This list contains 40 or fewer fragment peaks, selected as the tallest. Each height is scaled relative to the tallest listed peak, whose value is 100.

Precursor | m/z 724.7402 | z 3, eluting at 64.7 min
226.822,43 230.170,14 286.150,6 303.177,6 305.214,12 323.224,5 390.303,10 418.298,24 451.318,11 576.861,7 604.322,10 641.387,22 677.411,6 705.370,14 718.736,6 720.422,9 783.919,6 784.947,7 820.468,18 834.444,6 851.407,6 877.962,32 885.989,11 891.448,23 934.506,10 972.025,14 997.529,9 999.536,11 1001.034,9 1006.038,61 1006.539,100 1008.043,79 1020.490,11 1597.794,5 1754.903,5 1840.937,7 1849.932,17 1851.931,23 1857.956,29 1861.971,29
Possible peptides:
  (tmtpro)-ISTNK(tmtpro)EWTAMVQR - 0.99
PTMs: a TMTpro tag on the N-terminus and a TMTpro tag on K5
Monoisotopic mass: 2171.2018 Da
Error: -1.4 ppm
Share of listed intensity explained: 33%
Protein: Peptidase M48 domain-containing protein (Bd2068, Q6MLE4)
Protein positions: 59-71
Organism: Bdellovibrio bacteriovorus
Order not fixed by the main ion series: Q12-R13
Identified fragments: 303.18 is y2 | 604.32 is y5 | 705.37 is y6 | 891.45 is y7 | 1020.49 is y8 | 783.92 is y10(2+) | 834.44 is y11(2+) | 1754.90 is y12 | 877.96 is y12(2+) | 418.30 is b1 | 720.42 is b4 | 576.86 is b5(2+) | 641.39 is b6(2+) | 784.95 is b8(2+) | 820.47 is b9(2+) | 885.99 is b10(2+) | 286.15 is y2-NH3 | 390.30 is a1 | 718.74 is parent-H2O(3+) | 305.21 is cleaved tag

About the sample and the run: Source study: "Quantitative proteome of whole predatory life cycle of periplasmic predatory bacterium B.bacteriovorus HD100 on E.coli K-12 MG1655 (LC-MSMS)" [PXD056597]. The sample was sourced from Bdellovibrio bacteriovorus HD100. Sample conditions: strain: HD100 and K-12 MG1655; material: cell pellet; genotype: wild type; medium: Ca/HEPES buffer. The peptides result from digestion with trypsin. The mass spectrometer was Orbitrap Fusion Lumos.